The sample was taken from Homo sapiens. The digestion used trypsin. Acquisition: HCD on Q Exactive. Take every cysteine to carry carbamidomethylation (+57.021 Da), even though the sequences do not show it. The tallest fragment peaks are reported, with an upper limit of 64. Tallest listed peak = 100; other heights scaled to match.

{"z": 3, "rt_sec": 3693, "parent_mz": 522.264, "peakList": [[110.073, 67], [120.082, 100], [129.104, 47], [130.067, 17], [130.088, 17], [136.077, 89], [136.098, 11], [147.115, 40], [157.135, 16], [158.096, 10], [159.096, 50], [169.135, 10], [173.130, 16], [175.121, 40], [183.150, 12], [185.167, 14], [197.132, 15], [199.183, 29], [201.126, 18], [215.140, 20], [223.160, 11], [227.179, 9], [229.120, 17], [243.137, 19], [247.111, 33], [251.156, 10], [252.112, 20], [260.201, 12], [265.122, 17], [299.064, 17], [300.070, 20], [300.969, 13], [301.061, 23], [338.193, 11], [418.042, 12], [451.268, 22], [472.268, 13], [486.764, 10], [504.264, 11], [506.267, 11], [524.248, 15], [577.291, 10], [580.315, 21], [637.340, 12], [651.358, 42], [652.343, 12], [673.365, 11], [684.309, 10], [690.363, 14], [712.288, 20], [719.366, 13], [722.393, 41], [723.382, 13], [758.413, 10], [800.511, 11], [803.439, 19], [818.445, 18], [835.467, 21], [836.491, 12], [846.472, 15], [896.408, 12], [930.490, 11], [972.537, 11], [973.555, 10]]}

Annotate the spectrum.
110.07 is immonium H | 136.08 is immonium Y | 158.10 is y1-NH3 | 159.10 is immonium W | 175.12 is y1 | 265.12 is a2 | 451.27 is y3 | 486.76 is y8^2+ | 580.32 is y4 | 651.36 is y5 | 712.29 is b5-H2O | 722.39 is y6 | 818.45 is y7-NH3 | 835.47 is y7 | 896.41 is b7-H2O | 972.54 is y8

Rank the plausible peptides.
1. EYWNHLAAELYR | 99%

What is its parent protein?
Exportin-1 (XPO1, O14980), residues 371 to 382.

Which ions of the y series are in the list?
y1, y3, y4, y5, y6, y7 and y8.

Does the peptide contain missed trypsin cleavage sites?
No site was missed.

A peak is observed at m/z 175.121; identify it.
The ion at m/z 175.121 is y1, corresponding to the last residue (R), charge 1+.